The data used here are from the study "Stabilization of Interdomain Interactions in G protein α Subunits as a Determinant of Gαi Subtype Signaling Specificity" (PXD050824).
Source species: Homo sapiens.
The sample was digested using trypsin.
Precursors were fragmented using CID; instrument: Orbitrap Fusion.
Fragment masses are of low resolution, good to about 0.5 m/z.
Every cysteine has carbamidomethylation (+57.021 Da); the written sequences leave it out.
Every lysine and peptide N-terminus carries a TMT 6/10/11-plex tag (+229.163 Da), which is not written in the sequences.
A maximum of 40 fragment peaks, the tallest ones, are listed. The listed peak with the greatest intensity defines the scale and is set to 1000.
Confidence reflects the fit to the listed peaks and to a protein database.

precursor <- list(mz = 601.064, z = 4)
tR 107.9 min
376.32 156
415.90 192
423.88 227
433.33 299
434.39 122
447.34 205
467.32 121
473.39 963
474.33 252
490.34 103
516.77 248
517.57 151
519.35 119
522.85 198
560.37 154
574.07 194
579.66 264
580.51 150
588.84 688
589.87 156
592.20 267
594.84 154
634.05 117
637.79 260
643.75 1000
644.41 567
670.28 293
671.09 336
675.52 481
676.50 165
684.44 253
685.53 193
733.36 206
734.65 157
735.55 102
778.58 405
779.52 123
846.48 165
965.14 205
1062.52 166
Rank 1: EMQDLSEFCSDKPK
Match confidence: very strong, 99%
PTMs: only the fixed ones
Elemental formula: C95[13C]12H172N21[15N]3O33S2
Share of listed intensity explained: 31%
Bonds covered: 7 of 13
Protein: PAT complex subunit CCDC47 (CCDC47, Q96A33)
Protein's organism: Homo sapiens
Order not fixed by the main ion series: E1-M2, Q3-D4, S6-E7, F8-D11
Peaks accounted for:
376.32 156 <y1>
415.90 192 <y3²⁺>
423.88 227 <unassigned>
433.33 299 <unassigned>
434.39 122 <unassigned>
447.34 205 <unassigned>
467.32 121 <unassigned>
473.39 963 <y2>
474.33 252 <y2+i>
490.34 103 <b2>
516.77 248 <unassigned>
517.57 151 <unassigned>
519.35 119 <unassigned>
522.85 198 <b7-H2O²⁺>
560.37 154 <unassigned>
574.07 194 <unassigned>
579.66 264 <unassigned>
580.51 150 <unassigned>
588.84 688 <unassigned>
589.87 156 <unassigned>
592.20 267 <unassigned>
594.84 154 <unassigned>
634.05 117 <unassigned>
637.79 260 <unassigned>
643.75 1000 <unassigned>
644.41 567 <unassigned>
670.28 293 <y7²⁺>
671.09 336 <unassigned>
675.52 481 <unassigned>
676.50 165 <unassigned>
684.44 253 <unassigned>
685.53 193 <unassigned>
733.36 206 <b4>
734.65 157 <unassigned>
735.55 102 <unassigned>
778.58 405 <y9²⁺>
779.52 123 <unassigned>
846.48 165 <b5>
965.14 205 <b12²⁺>
1062.52 166 <b7>